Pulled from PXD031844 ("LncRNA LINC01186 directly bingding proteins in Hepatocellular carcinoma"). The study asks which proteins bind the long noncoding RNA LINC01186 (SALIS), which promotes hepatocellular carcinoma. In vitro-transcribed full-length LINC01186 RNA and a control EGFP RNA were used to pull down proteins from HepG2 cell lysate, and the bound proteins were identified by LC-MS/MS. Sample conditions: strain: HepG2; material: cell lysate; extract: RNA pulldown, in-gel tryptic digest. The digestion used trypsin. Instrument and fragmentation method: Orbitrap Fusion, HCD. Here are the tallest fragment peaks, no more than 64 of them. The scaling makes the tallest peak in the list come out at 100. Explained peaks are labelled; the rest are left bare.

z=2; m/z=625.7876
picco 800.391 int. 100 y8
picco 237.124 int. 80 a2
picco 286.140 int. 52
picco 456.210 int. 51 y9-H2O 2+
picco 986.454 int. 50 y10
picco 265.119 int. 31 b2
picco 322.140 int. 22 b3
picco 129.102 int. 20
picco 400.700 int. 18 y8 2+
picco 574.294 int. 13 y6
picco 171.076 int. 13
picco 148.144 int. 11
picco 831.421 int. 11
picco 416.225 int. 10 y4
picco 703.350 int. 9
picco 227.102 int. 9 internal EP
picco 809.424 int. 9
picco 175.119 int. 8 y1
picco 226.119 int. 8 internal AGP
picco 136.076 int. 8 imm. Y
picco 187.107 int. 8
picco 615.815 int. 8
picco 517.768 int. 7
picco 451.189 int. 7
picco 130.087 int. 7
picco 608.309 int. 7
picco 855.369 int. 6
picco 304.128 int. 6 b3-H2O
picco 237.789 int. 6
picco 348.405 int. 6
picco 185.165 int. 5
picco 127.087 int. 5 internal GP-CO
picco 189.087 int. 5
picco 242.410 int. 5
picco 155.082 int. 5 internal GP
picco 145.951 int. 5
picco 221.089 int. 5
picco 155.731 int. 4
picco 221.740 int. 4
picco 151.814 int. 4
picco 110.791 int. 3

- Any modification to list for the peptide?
  No modification to report.

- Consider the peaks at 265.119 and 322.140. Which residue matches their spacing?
  The gap amounts to 57.021; the matching residue is glycine (G) at residue mass 57.021.

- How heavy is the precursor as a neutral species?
  The value is 1249.561 Da, the product of (m/z − 1.00728) and 2.

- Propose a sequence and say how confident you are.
  - TYGEPESAGPSR [almost certain]